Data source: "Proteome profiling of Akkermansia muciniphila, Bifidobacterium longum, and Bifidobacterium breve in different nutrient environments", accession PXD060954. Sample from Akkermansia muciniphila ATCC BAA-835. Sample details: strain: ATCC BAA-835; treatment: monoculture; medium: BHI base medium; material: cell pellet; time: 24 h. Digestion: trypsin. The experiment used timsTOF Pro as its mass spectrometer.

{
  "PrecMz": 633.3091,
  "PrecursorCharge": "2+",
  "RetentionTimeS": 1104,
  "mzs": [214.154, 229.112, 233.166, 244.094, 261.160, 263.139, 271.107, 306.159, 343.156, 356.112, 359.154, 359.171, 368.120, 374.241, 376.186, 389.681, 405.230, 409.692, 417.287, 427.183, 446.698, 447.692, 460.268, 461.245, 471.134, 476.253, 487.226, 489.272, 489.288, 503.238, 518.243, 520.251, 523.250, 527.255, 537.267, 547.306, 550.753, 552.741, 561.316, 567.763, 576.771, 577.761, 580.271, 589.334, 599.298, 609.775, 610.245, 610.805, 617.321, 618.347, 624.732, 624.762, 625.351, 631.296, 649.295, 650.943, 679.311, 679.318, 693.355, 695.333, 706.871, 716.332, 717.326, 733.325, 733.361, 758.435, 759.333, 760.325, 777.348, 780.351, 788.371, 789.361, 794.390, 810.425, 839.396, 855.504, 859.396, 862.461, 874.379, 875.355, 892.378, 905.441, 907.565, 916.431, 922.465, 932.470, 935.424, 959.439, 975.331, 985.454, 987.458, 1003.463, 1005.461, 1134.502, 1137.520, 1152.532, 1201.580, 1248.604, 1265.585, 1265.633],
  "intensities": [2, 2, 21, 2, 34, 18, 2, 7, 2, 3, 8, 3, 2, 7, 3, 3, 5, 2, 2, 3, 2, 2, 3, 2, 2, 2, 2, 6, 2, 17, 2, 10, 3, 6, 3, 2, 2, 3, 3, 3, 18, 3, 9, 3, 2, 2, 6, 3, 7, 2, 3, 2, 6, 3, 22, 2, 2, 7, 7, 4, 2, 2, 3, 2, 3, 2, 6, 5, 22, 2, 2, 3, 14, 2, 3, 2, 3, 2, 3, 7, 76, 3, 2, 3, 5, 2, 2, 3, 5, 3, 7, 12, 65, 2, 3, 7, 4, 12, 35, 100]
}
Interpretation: LFLDQEDVMR
How sure: almost certain, 99%
Competing matches: none
Molecular formula: C55H88N14O18S; Precursor error: -6.7 ppm; Explained intensity: 48%
Annotated peaks: a2 233.166, internal-DQ 244.094, b2 261.160, y2 306.159, b3 374.241, internal-FLD 376.186, y3 405.230, y7++ 446.698, b4 489.272, y8++ 503.238, y4 520.251, y9-H2O++ 567.763, y9++ 576.771, a5 589.334, b5 617.321, y5-H2O 631.296, y5 649.295, y6-H2O 759.333, y6-NH3 760.325, y6 777.348, y7-H2O 874.379, y7-NH3 875.355, y7 892.378, y8-H2O 987.458, y8 1005.461, y9 1152.532